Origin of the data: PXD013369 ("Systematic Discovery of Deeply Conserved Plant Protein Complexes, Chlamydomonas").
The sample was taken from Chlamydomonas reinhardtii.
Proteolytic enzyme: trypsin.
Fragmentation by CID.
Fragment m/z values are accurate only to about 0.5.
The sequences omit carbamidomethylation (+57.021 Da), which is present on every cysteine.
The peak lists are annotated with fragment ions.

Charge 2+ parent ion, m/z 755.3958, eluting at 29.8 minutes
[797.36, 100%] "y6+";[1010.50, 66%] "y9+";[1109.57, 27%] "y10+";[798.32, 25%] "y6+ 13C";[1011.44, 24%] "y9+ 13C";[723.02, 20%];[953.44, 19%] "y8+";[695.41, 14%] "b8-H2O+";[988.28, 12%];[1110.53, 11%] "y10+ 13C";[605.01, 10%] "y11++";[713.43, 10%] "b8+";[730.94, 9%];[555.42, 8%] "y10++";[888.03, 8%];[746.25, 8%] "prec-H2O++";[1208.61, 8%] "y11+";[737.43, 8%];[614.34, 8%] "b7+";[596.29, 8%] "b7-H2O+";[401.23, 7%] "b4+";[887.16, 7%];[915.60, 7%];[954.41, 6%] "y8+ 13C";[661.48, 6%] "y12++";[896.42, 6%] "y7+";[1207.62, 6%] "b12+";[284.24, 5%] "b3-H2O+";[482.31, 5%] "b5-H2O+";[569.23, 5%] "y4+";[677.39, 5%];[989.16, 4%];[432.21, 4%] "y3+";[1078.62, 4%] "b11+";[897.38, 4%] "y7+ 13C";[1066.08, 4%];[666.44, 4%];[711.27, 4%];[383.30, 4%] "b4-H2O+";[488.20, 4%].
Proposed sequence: TSIVVGGVPMHEQR
Conf.: 99%
PTMs: none
Explained intensity: 81%
Bond coverage: 10 of 13
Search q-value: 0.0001
Protein match: RNA helicase (CHLRE_03g158750v5, A0A2K3DW82)
Location: 227-240
Organism: Chlamydomonas reinhardtii